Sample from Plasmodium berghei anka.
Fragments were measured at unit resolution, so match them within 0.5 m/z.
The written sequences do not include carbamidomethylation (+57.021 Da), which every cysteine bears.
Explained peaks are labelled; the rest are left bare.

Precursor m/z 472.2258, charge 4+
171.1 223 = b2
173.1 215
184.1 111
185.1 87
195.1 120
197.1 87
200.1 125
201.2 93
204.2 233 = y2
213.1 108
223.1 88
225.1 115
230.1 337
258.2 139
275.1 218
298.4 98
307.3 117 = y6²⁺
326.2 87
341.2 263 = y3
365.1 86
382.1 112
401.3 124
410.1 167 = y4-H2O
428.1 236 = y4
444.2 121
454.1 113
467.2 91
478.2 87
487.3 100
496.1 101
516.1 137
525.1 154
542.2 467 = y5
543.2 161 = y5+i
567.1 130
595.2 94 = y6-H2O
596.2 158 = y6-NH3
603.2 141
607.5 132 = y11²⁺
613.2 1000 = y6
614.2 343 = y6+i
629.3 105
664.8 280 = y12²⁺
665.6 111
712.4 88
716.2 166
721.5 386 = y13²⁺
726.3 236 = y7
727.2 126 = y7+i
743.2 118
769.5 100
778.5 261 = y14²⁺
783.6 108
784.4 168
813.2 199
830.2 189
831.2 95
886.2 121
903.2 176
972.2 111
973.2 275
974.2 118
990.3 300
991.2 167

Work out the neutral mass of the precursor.
It is 1884.874 Da, since (m/z − 1.00728) × 4 gives that value.

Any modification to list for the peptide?
Modifications to report: none.

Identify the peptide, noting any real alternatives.
1) GLCNIDREDSIANSHGK - 0.99

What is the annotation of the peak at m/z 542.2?
At m/z 542.2 the ion is y5, which denotes the last 5 residues (NSHGK), charge 1+.

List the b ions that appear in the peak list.
b2.

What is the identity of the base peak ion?
That's y6 at m/z 613.2, in other words the last 6 residues (ANSHGK), charge 1+.